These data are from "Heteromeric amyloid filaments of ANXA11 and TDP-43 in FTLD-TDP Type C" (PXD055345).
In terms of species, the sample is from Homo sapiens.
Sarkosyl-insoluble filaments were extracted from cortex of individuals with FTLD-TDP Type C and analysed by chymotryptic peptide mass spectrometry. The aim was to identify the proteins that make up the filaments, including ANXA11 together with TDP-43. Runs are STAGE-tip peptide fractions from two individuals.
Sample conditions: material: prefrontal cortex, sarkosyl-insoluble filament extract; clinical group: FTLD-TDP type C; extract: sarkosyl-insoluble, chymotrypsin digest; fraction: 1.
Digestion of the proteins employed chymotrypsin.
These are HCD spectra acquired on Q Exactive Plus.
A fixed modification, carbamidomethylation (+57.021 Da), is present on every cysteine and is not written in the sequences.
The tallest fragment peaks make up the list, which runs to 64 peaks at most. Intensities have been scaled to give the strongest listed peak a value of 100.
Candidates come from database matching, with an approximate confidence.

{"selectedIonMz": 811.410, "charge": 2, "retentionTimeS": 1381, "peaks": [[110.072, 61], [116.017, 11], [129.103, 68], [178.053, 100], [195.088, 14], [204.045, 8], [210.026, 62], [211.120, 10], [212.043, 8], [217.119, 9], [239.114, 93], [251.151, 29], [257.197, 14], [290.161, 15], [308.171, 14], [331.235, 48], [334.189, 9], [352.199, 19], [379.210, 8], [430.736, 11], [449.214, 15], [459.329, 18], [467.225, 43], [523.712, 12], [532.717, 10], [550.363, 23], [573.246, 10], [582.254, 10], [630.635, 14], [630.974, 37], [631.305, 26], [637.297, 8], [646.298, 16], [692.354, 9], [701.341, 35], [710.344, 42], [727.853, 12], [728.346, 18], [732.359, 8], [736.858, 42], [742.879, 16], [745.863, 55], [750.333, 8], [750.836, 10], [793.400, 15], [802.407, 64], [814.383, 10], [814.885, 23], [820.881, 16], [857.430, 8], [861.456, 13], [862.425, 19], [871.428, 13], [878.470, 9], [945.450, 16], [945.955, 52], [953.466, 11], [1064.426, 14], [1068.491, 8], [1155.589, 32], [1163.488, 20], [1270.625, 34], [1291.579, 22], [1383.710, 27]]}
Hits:
  HTIN(+0.98)GHNCEVKKAL	99%
Formula: C68H112N22O22S; Intensity explained: 54%; Bonds covered: 9 of 13; Neutral mass: 1620.805 Da; Stretches of unproven order: G5-E9
Marked peaks: 110.072 (H immonium), 195.088 (GH internal), 211.120 (a2), 239.114 (b2), 257.197 (KK internal), 331.235 (y3), 334.189 (b3-H2O), 352.199 (b3), 449.214 (b4-H2O), 459.329 (y4), 467.225 (b4), 523.712 (b9-H2O²⁺), 532.717 (b9²⁺), 573.246 (b10-H2O²⁺), 582.254 (b10²⁺), 637.297 (b11-H2O²⁺), 646.298 (b11²⁺), 692.354 (y12²⁺), 701.341 (b12-H2O²⁺), 710.344 (b12²⁺), 736.858 (b13-H2O²⁺), 742.879 (y13²⁺), 745.863 (b13²⁺), 802.407 (precursor-H2O²⁺), 1064.426 (b9), 1155.589 (y10), 1163.488 (b10), 1270.625 (y11), 1291.579 (b11), 1383.710 (y12)